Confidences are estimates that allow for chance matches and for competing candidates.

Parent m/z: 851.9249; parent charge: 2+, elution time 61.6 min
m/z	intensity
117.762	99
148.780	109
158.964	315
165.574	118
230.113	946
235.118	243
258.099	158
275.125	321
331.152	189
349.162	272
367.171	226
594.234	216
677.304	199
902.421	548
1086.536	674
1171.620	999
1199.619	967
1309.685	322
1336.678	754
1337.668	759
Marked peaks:
230.11: y2
235.12: internal HP
275.13: internal HH
349.16: y3-H2O
367.17: y3
677.30: b5
902.42: b8
1086.54: b10
1171.62: a11
1199.62: b11
1336.68: b12
Matches:
1. RDQNYPGAIAIHHPN | high
Modifications: none | Formula: C74H111N25O22 | Theoretical neutral mass: 1701.8336 Da | Explained intensity: 73% | Cleavages seen: 6 of 14 | Source protein: Protease 1 (P15636) | Precursor neutral mass: 1701.835 Da | Residues whose order the peaks leave open: R1-Y5, P6-A8, I9-A10, P14-N15

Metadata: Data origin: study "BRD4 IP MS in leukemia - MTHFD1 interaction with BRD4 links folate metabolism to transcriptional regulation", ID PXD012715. Species sampled: Homo sapiens. Nuclear extracts immunopurified with anti-BRD4 or IgG resin; on-bead Lys-C/glycine protease digest, reduction, alkylation, trypsin digestion; nanoLC (UltiMate 3000 RSLC) Q Exactive, data-dependent top-12 HCD. The sample: strain: MV4-11; material: nuclear extract of leukemia cells; treatment: anti-BRD4 pull-down; extract: BRD4 immunopurification, on-bead digest. Proteins were subjected to digestion with trypsin. Acquisition details: instrument Q Exactive, fragmentation HCD.